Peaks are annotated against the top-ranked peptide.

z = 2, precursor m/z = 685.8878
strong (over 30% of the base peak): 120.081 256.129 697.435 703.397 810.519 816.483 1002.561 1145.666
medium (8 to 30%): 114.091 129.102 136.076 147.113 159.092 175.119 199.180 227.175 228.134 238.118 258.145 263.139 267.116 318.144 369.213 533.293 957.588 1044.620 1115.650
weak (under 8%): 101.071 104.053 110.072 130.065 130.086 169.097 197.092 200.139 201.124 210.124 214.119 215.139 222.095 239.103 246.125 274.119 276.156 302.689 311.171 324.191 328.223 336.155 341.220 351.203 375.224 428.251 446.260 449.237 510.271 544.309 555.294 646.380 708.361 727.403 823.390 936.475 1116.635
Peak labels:
114.091 → a1
129.102 → y1-H2O
130.086 → y1-NH3
147.113 → y1
159.092 → immonium W
201.124 → internal LS
228.134 → a2
238.118 → b2-H2O
239.103 → b2-NH3
256.129 → b2
258.145 → y2-H2O
276.156 → y2
341.220 → a3
351.203 → b3-H2O
369.213 → b3
375.224 → y3
428.251 → y4-H2O
446.260 → y4
533.293 → y5
555.294 → b4
646.380 → y6
703.397 → y7
816.483 → y8
1002.561 → y9
1115.650 → y10
First choice: [+42.0106]-VNIWLGLSAVEK
Chance of being right: 99%
Mods: acetylation on the N-terminus
Elemental formula: C64H103N15O18
Precursor mass error: +0.4 ppm
Matched intensity: 46%
Bonds covered: 10 of 11
From protein: Myoferlin (MYOF, Q9NZM1)
Protein positions: 836-847
Protein's organism: Homo sapiens
Neutral mass: 1369.761 Da
Order not shown by the fragments: V1-N2

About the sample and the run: Sampled organism(s): Homo sapiens. The study asks which proteins and pathways depend on ARID1A status in ovarian clear cell carcinoma cell lines. ARID1A wild-type OVCA429 cells with or without CRISPR knockout of ARID1A, and ARID1A-mutant OVISE cells with or without doxycycline-induced wild-type ARID1A expression, were compared by label-free proteomics in biological triplicates. Digestion of the proteins employed trypsin. Fragmentation: HCD.